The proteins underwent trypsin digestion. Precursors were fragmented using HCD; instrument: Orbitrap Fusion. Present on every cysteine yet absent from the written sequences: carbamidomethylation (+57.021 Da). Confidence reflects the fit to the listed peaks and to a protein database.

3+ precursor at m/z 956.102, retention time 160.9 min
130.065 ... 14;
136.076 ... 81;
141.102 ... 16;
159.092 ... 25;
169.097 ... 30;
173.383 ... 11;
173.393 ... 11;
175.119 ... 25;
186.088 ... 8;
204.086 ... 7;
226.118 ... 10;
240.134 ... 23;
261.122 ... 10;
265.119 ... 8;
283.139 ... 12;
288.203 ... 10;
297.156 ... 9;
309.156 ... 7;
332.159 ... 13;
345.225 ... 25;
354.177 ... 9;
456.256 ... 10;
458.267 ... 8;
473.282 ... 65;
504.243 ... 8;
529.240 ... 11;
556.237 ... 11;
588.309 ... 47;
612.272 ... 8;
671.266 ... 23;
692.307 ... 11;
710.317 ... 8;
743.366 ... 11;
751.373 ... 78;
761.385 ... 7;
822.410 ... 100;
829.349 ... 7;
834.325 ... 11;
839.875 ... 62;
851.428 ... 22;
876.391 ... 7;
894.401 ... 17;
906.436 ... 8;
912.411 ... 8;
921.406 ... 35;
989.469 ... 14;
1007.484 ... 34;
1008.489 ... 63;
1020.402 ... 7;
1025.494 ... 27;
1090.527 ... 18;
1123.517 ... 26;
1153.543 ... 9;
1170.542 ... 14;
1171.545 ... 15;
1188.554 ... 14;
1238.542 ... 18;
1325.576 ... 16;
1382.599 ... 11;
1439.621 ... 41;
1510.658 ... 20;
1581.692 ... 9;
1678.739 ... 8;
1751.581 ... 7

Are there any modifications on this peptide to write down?
Modifications to report: none.

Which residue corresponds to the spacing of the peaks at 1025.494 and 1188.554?
Observed difference: 163.060. Matching residue: tyrosine (Y). Residue mass: 163.063.

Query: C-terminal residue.
Arginine, written R.

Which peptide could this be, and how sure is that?
YTYGPGATTIYPAAGGSDDWAYDQGIR 99%

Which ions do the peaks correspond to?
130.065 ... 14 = ?;
136.076 ... 81 = Y immonium;
141.102 ... 16 = int(PA-CO);
159.092 ... 25 = W immonium;
169.097 ... 30 = int(PA);
173.383 ... 11 = ?;
173.393 ... 11 = ?;
175.119 ... 25 = y_1;
186.088 ... 8 = int(QG);
204.086 ... 7 = ?;
226.118 ... 10 = int(PGA);
240.134 ... 23 = int(PAA);
261.122 ... 10 = int(YP);
265.119 ... 8 = b_2;
283.139 ... 12 = int(GPGA);
288.203 ... 10 = y_2;
297.156 ... 9 = int(PAAG);
309.156 ... 7 = ?;
332.159 ... 13 = int(YPA);
345.225 ... 25 = y_3;
354.177 ... 9 = int(PAAGG);
456.256 ... 10 = y_4-NH3;
458.267 ... 8 = ?;
473.282 ... 65 = y_4;
504.243 ... 8 = ?;
529.240 ... 11 = ?;
556.237 ... 11 = ?;
588.309 ... 47 = y_5;
612.272 ... 8 = ?;
671.266 ... 23 = ?;
692.307 ... 11 = b_7-H2O;
710.317 ... 8 = b_7;
743.366 ... 11 = ?;
751.373 ... 78 = y_6;
761.385 ... 7 = ?;
822.410 ... 100 = y_7;
829.349 ... 7 = ?;
834.325 ... 11 = ?;
839.875 ... 62 = y_16^2+;
851.428 ... 22 = ?;
876.391 ... 7 = ?;
894.401 ... 17 = b_9-H2O;
906.436 ... 8 = ?;
912.411 ... 8 = b_9;
921.406 ... 35 = y_17^2+;
989.469 ... 14 = ?;
1007.484 ... 34 = b_10-H2O;
1008.489 ... 63 = y_8;
1020.402 ... 7 = ?;
1025.494 ... 27 = b_10;
1090.527 ... 18 = ?;
1123.517 ... 26 = y_9;
1153.543 ... 9 = ?;
1170.542 ... 14 = b_11-H2O;
1171.545 ... 15 = b_11-H2O iso1;
1188.554 ... 14 = b_11;
1238.542 ... 18 = y_10;
1325.576 ... 16 = y_11;
1382.599 ... 11 = y_12;
1439.621 ... 41 = y_13;
1510.658 ... 20 = y_14;
1581.692 ... 9 = y_15;
1678.739 ... 8 = y_16;
1751.581 ... 7 = ?

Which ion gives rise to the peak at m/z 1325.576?
The ion y_11 gives the peak at m/z 1325.576; it corresponds to the last 11 residues (SDDWAYDQGIR), charge 1+.

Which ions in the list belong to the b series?
b2, b7, b9, b10 and b11.